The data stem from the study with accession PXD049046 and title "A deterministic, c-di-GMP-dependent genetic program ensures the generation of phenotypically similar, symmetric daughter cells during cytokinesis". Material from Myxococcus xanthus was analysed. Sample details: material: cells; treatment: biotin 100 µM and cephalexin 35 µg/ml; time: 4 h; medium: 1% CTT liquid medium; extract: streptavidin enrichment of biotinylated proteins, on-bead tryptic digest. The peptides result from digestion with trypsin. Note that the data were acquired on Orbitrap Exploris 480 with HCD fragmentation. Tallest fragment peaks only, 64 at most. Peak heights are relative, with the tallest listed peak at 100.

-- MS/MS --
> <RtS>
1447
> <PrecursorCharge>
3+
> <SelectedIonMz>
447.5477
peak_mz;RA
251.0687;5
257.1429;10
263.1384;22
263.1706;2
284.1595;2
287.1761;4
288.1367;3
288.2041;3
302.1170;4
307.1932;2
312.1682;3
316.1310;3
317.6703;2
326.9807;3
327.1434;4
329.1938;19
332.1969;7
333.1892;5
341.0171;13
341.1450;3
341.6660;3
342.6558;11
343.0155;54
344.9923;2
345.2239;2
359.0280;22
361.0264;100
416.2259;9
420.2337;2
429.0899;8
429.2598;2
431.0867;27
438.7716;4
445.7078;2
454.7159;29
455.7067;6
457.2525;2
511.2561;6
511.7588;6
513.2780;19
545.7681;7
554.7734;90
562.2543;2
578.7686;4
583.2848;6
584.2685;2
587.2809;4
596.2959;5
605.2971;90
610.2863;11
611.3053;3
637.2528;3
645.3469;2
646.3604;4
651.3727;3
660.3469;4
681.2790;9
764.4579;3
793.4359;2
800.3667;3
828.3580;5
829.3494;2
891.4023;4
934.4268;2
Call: MTSLPEFPSPGR + a sodium ion in place of a proton (+21.982 Da) (site open)
Estimated confidence: very likely
Fragment ions: 257.1429 = y5^2+; 302.1170 = b3-H2O; 312.1682 = y3-NH3; 329.1938 = y3; 416.2259 = y4; 445.7078 = y8-H2O^2+; 454.7159 = y8^2+; 511.2561 = y9^2+; 511.7588 = y9^2+ iso1; 513.2780 = y5; 545.7681 = y10-H2O^2+; 554.7734 = y10^2+; 596.2959 = y11-H2O^2+; 605.2971 = y11^2+; 660.3469 = y6; 800.3667 = a7; 828.3580 = b7; 891.4023 = y8-NH3